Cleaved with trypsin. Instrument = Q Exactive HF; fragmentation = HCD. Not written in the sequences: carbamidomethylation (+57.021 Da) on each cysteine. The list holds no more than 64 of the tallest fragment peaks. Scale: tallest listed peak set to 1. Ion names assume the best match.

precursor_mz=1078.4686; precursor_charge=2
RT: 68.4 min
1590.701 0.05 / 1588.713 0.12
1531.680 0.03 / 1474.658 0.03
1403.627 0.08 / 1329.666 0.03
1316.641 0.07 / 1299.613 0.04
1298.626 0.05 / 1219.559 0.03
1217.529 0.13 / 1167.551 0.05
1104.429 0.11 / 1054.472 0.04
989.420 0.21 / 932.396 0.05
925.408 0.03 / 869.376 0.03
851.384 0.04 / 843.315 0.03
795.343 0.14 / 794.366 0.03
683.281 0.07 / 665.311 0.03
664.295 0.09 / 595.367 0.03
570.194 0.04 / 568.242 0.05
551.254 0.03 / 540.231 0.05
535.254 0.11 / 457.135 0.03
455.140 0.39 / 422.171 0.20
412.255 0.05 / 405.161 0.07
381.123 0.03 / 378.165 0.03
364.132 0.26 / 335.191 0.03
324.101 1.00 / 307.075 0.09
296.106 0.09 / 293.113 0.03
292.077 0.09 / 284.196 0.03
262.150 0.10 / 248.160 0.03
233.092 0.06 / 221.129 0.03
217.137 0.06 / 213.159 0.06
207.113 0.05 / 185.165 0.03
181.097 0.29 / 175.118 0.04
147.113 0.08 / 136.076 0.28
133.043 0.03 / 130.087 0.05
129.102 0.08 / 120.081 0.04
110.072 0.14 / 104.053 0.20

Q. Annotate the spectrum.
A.
147.113  y(1) +K
422.171  y(3) +CD
535.254  y(4) +I
664.295  y(5) +E
795.343  y(6) +M
932.396  y(7) +H
989.420  y(8) +G
1104.429  y(9) +N(deam)
1217.529  y(10) +I
1403.627  y(12) +SV
1474.658  y(13) +A
1531.680  y(14) +G
1588.713  y(15) +G
324.101  b(2) +YC
455.140  b(3) +M
129.102  y(1)-H2O
130.087  y(1)-NH3
296.106  a(2)
185.165  VI-CO internal
213.159  VI internal
292.077  CM internal
405.161  CMI internal
104.053  imm. M
110.072  imm. H
133.043  imm. C(cam)
136.076  imm. Y

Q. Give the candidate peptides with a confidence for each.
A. {"YCMIGGASVIN(deam)GHMEICDK": 0.99}

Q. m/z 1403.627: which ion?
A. Ion: y(12). m/z: 1403.627. Corresponds to the last 12 residues (SVINGHMEICDK), charge 1+.

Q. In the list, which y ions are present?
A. y1, y3, y4, y5, y6, y7, y8, y9, y10, y12, y13, y14 and y15.

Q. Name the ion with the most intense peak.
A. The signal at m/z 324.101 is annotated b(2): the first 2 residues (YC), charge 1+.

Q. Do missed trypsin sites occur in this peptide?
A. None were missed.